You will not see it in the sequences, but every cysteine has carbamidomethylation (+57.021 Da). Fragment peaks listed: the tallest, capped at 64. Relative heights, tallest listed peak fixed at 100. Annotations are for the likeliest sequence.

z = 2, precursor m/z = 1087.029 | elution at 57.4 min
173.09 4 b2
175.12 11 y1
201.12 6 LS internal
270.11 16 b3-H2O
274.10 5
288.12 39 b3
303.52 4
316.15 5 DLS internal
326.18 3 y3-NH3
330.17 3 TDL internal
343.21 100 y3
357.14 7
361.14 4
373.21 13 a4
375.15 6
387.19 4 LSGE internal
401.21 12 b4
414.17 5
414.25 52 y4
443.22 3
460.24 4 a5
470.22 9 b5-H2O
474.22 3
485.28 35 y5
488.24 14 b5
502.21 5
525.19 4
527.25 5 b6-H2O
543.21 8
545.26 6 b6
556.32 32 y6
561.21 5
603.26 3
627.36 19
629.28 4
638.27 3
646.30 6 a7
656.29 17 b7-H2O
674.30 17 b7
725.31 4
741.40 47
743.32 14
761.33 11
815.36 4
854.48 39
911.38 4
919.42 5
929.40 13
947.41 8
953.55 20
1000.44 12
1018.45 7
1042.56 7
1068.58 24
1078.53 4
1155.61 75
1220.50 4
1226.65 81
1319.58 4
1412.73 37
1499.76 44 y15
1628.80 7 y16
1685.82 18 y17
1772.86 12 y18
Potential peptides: {"ATDLSGEAWATDVVNSAAAPAR": "99%"}
Modifications: none | Molecular formula: C92H145N27O34 | Intensity explained: 49% | Protein match: Extracellular solute-binding protein (KB449_26640, A0ABT6TP79) | Precursor neutral mass: 2172.043 Da | Order not fixed by the main ion series: A1-T2, A8-S16, P20-A21

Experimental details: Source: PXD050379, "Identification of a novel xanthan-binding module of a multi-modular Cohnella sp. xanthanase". Sample origin: Cohnella sp. The sample: strain: 56 VKM B-36720; genome: JAZDQE000000000; material: culture supernatant (secretome); extract: in-gel tryptic digest. Cleaved with trypsin. These are HCD spectra acquired on Q Exactive HF.